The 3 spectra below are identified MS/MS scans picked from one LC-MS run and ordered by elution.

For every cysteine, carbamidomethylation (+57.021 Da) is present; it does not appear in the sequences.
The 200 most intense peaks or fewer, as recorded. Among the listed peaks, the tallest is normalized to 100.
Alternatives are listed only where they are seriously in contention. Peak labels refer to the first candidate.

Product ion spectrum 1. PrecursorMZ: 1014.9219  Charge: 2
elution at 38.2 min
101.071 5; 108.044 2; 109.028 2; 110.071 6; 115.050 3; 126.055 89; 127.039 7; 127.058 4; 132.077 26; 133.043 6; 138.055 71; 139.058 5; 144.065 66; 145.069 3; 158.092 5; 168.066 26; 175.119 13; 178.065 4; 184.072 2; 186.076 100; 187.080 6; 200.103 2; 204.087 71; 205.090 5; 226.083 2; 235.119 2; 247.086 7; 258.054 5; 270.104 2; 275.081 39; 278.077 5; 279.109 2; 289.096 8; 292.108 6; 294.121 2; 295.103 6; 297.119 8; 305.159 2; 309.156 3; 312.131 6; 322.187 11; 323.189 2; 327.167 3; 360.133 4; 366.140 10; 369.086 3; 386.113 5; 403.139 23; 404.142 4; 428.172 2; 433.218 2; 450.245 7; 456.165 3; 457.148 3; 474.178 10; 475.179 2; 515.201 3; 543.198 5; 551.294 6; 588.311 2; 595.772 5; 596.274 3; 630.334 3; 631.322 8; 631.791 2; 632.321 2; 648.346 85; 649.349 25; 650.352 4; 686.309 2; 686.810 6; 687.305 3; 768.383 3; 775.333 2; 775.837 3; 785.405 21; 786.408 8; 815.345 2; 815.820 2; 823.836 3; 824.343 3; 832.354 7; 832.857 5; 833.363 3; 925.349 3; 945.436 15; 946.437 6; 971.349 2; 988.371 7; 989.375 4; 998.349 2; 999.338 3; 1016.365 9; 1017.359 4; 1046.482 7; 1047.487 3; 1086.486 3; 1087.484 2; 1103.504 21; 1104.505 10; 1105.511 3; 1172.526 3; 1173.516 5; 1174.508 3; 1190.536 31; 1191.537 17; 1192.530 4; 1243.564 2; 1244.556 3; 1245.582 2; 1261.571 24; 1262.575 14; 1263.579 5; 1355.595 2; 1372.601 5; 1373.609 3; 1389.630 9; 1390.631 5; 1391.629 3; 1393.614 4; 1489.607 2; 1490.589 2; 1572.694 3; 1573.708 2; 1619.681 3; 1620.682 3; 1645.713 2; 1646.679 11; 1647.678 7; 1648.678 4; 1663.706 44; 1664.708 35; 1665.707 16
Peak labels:
| m/z | ion |
|---|---|
| 175.119 | y1+ +R |
| 322.187 | y2+ +F |
| 450.245 | y3+ +Q |
| 551.294 | y4+ +T |
| 648.346 | y5+ +P |
| 785.405 | y6+ +H |
| 945.436 | y7+ +C |
| 1046.482 | y8+ +T |
| 1103.504 | y9+ +G |
| 1190.536 | y10+ +S |
| 595.772 | y10++ |
| 1261.571 | y11+ +A |
| 1389.630 | y12+ +Q |
| 775.333 | y13++ +C |
| 275.081 | b2+ +NC |
| 403.139 | b3+ +Q |
| 474.178 | b4+ +A |
| 1489.607 | b13+ |
| 158.092 | y1-NH3+ |
| 305.159 | y2-NH3+ |
| 433.218 | y3-NH3+ |
| 630.334 | y5-H2O+ |
| 631.322 | y5-NH3+ |
| 768.383 | y6-NH3+ |
| 1086.486 | y9-NH3+ |
| 1172.526 | y10-H2O+ |
| 1173.516 | y10-NH3+ |
| 1243.564 | y11-H2O+ |
| 1244.556 | y11-NH3+ |
| 1372.601 | y12-NH3+ |
| 686.309 | y12-H2O++ |
| 686.810 | y12-NH3++ |
| 258.054 | b2-NH3+ |
| 386.113 | b3-NH3+ |
| 456.165 | b4-H2O+ |
| 457.148 | b4-NH3+ |
| 543.198 | b5-H2O+ |
| 998.349 | b9-H2O+ |
| 999.338 | b9-NH3+ |
| 247.086 | a2+ |
| 138.055 | HexNAc fragment |
| 144.065 | HexNAc fragment |
| 168.066 | HexNAc-2H2O |
| 186.076 | HexNAc-H2O |
| 204.087 | HexNAc |
| 366.140 | HexHexNAc |
| 832.354 | Y0++ |
| 1663.706 | Y0+ |
| 200.103 | internal QA |
| 235.119 | internal HP |
| 289.096 | internal CQ |
| 309.156 | internal PTQ-H2O |
| 327.167 | internal PTQ |
| 360.133 | internal CQA |
| 101.071 | imm(Q) |
| 110.071 | imm(H) |
| 133.043 | imm(C(cam)) |
| 139.058 | HexNAc fragment 13C |
| 145.069 | HexNAc fragment 13C |
| 187.080 | HexNAc-H2O 13C |
| 205.090 | HexNAc 13C |
| 323.189 | y2+ 13C |
| 404.142 | b3+ 13C |
| 475.179 | b4+ 13C |
| 596.274 | y10++ 13C |
| 632.321 | y5-NH3+ 13C |
| 649.349 | y5+ 13C |
| 650.352 | y5+ 13C2 |
| 687.305 | y12-NH3++ 13C |
| 775.837 | y13++ 13C |
| 786.408 | y6+ 13C |
| 832.857 | Y0++ 13C |
| 833.363 | Y0++ 13C2 |
| 946.437 | y7+ 13C |
| 1047.487 | y8+ 13C |
| 1087.484 | y9-NH3+ 13C |
| 1104.505 | y9+ 13C |
| 1105.511 | y9+ 13C2 |
| 1191.537 | y10+ 13C |
| 1262.575 | y11+ 13C |
| 1263.579 | y11+ 13C2 |
| 1373.609 | y12-NH3+ 13C |
| 1390.631 | y12+ 13C |
| 1391.629 | y12+ 13C2 |
| 1664.708 | Y0+ 13C |
| 1665.707 | Y0+ 13C2 |
Top hit: NCQASGTCHPTQFR + O-linked sugar of composition HexNAc1Hex1 (+365.132 Da) (site open)
Confidence: 90%

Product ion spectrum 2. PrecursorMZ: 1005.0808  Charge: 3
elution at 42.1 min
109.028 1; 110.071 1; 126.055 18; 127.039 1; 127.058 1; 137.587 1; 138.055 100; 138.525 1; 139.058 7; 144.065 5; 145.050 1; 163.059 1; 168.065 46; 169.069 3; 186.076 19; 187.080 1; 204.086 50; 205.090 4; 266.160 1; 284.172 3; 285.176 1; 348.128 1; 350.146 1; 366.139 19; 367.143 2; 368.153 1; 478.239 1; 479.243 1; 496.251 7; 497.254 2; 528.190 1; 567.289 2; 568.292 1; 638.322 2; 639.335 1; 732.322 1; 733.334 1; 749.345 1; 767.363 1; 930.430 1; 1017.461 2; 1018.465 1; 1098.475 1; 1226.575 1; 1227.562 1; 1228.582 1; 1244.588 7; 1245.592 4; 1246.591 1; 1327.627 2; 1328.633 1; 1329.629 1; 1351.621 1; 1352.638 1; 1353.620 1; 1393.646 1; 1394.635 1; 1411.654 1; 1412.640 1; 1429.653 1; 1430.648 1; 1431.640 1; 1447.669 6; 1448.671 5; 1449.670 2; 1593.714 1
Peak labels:
| m/z | ion |
|---|---|
| 284.172 | y2+ +HK |
| 496.251 | y4+ +PD |
| 567.289 | y5+ +A |
| 638.322 | y6+ +A |
| 767.363 | y7+ +E |
| 1017.461 | y9+ +SY |
| 749.345 | b7+ |
| 266.160 | y2-H2O+ |
| 478.239 | y4-H2O+ |
| 138.055 | HexNAc fragment |
| 144.065 | HexNAc fragment |
| 168.065 | HexNAc-2H2O |
| 186.076 | HexNAc-H2O |
| 204.086 | HexNAc |
| 366.139 | HexHexNAc |
| 1244.588 | Y0+ |
| 1447.669 | Y1+ |
| 350.146 | internal PDH |
| 139.058 | HexNAc fragment 13C |
| 169.069 | HexNAc-2H2O 13C |
| 187.080 | HexNAc-H2O 13C |
| 205.090 | HexNAc 13C |
| 285.176 | y2+ 13C |
| 367.143 | HexHexNAc 13C |
| 479.243 | y4-H2O+ 13C |
| 497.254 | y4+ 13C |
| 568.292 | y5+ 13C |
| 1018.465 | y9+ 13C |
| 1245.592 | Y0+ 13C |
| 1246.591 | Y0+ 13C2 |
| 1448.671 | Y1+ 13C |
| 1449.670 | Y1+ 13C2 |
Top hit: NLSYEAAPDHK plus an N-glycan near 1769 Da; its composition is open
Confidence: 90%

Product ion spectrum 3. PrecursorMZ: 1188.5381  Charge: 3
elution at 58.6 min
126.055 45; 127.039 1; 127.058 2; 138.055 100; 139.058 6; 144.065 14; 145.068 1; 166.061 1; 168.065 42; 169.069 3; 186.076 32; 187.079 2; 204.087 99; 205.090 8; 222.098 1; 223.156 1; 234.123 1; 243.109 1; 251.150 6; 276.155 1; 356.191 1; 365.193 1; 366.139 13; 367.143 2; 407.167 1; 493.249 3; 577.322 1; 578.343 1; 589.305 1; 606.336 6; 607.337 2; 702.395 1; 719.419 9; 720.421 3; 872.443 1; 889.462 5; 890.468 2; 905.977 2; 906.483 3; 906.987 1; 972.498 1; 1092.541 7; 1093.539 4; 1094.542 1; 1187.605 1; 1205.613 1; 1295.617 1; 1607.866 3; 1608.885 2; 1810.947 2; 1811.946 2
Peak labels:
| m/z | ion |
|---|---|
| 889.462 | y8+ |
| 251.150 | b2+ +LH |
| 365.193 | b3+ +N |
| 493.249 | b4+ +Q |
| 606.336 | b5+ +L |
| 719.419 | b6+ +L |
| 872.443 | y8-NH3+ |
| 702.395 | b6-NH3+ |
| 578.343 | a5+ |
| 138.055 | HexNAc fragment |
| 144.065 | HexNAc fragment |
| 168.065 | HexNAc-2H2O |
| 186.076 | HexNAc-H2O |
| 204.087 | HexNAc |
| 366.139 | HexHexNAc |
| 905.977 | Y1++ |
| 1607.866 | Y0+ |
| 1810.947 | Y1+ |
| 243.109 | internal NQ |
| 356.191 | internal NQL |
| 139.058 | HexNAc fragment 13C |
| 145.068 | HexNAc fragment 13C |
| 169.069 | HexNAc-2H2O 13C |
| 187.079 | HexNAc-H2O 13C |
| 205.090 | HexNAc 13C |
| 367.143 | HexHexNAc 13C |
| 607.337 | b5+ 13C |
| 720.421 | b6+ 13C |
| 890.468 | y8+ 13C |
| 906.483 | Y1++ 13C |
| 906.987 | Y1++ 13C2 |
| 1811.946 | Y1+ 13C |
Top hit: LHNQLLPNTTTVEK with an N-glycan of about 1956 Da, composition not settled
Confidence: 90%

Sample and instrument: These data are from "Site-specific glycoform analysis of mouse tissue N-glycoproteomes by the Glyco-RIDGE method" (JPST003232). Taxonomy: Mus musculus. Tissue proteins digested, glycopeptides enriched and desialylated (sialidase), optionally fractionated on ODS; analysed on monolithic column nanoLC with LTQ Orbitrap Velos, data-dependent HCD. Recorded for this sample: material: kidney. Proteolytic enzyme: trypsin. Note that the instrument was LTQ Orbitrap Velos.